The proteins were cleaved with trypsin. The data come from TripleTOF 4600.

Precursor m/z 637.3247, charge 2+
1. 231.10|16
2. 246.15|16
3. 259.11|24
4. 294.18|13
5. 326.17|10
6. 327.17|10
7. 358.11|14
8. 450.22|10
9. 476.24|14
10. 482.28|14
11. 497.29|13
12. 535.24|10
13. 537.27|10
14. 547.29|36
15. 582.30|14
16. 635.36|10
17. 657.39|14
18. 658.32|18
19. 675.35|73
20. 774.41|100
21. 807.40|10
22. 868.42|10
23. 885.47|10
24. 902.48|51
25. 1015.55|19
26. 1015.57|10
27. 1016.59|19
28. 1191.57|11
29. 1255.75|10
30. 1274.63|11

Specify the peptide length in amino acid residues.
Residue count: 11.

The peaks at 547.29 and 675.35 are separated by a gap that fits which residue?
A difference of 128.06 is observed; it matches glutamine (Q), residue mass 128.06.

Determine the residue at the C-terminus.
The residue is arginine (R).

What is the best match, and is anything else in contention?
EELQVQAETAR
P(correct): 0.99

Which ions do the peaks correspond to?
774.41 is y7 | 675.35 is y6 | 902.48 is y8 | 547.29 is y5 | 1015.55 is y9 | 658.32 is y6-NH3 | 231.10 is a2 | 476.24 is y4

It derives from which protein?
Glucosidase 2 subunit beta (prkcsh.S, Q6GLZ2), residues 128 to 138.

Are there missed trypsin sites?
There are none.

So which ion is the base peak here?
m/z 774.41, ion y7, the last 7 residues (VQAETAR), charge 1+.